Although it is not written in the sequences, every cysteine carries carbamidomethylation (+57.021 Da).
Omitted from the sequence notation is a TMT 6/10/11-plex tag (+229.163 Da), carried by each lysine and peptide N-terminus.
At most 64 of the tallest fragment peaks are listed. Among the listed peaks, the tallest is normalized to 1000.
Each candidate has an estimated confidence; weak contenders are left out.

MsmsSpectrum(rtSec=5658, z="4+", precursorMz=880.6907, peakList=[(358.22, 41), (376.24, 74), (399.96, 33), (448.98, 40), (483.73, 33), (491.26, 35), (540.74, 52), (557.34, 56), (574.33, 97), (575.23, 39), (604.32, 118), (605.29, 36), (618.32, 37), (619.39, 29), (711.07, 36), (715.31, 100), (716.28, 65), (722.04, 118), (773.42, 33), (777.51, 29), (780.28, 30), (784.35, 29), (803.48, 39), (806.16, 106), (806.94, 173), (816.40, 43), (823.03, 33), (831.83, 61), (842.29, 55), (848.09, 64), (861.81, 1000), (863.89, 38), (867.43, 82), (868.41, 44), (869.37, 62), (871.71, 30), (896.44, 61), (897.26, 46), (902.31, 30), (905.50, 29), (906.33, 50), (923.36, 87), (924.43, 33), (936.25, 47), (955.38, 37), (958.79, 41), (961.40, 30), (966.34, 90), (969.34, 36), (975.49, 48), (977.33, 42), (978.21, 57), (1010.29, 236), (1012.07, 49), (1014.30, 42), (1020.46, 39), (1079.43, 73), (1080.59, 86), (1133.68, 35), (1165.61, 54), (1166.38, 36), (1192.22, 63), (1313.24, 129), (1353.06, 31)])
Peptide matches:
* ENTPPVVISADQMVNEDSQVQIT(+79.97)PNQK | 90%
* ENTPPVVISADQMVNEDS(+79.97)QVQITPNQK | 5%
Mods: phosphorylation on T23; Chemical formula: C141[13C]8H246N37[15N]2O54PS; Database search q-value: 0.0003; Taxon: Homo sapiens; Observed mass: 3518.734 Da
Fragment ions for the first candidate: 376.24 (y1), 557.34 (b3-NH3), 574.33 (b3), 575.23 (b3 13C), 618.32 (y3), 715.31 (y4), 806.16 (b13 2+), 867.43 (b6), 868.41 (b6 13C), 896.44 (y5), 905.50 (y13 2+), 966.34 (b7), 1020.46 (y15 2+), 1192.22 (b20 2+)

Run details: The material is from Homo sapiens. The study examines how short (3 h) amino acid withdrawal remodels the phosphoproteome of cytosolic and nuclear fractions of HEK293T cells. Fractionated samples from fed and starved cells were combined by TMT labelling, enriched for phosphopeptides and split into high-pH fractions. Conditions of this sample: strain: HEK293T; material: cells; extract: phosphopeptide enrichment (Fe-NTA); fraction: 5. Digestion enzyme: trypsin. Acquisition details: instrument Orbitrap Fusion Lumos, fragmentation CID. Expect fragment mass errors of up to 0.5 m/z.